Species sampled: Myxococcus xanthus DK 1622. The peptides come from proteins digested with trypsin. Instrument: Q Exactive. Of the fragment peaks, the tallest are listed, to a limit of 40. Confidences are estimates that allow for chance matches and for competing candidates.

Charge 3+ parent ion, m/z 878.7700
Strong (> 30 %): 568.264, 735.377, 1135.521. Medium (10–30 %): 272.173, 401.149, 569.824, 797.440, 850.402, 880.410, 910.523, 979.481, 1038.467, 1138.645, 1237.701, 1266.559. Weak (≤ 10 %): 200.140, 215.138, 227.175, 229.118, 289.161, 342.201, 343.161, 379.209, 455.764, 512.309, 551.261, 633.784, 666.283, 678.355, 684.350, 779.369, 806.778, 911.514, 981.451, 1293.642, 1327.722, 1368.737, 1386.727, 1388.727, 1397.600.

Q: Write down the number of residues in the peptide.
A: Peptide length = 24 residues.

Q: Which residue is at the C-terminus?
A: Residue: arginine (R).

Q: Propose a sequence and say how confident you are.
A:
1. TEKPDLILLDVMMPGMDGPTTFGR	0.99

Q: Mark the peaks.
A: {"internal LI": 227.175, "internal DL": 229.118, "internal DLI": 342.201, "y3+": 379.209, "internal PGMD": 401.149, "b8++": 455.764, "b9++": 512.309, "y11++": 568.264, "b10++": 569.824, "y12++": 633.784, "y6+": 678.355, "b6+": 684.350, "y7+": 735.377, "b7+": 797.440, "y8+": 850.402, "b8+": 910.523, "y9+": 981.451, "y10+": 1038.467, "y11+": 1135.521, "b10+": 1138.645, "b11+": 1237.701, "y12+": 1266.559, "b12+": 1368.737, "y13+": 1397.600}
Apparently also in the isolation window: ELSVAC[Carbamidomethyl]LPLMTQGGSIVTLDFDNR, charge 3, m/z 879.44; its peaks: y2+ 289.161, y4+ 551.261, y5+ 666.283, y6+ 779.369, y7+ 880.410, y8+ 979.481, y12+ 1293.642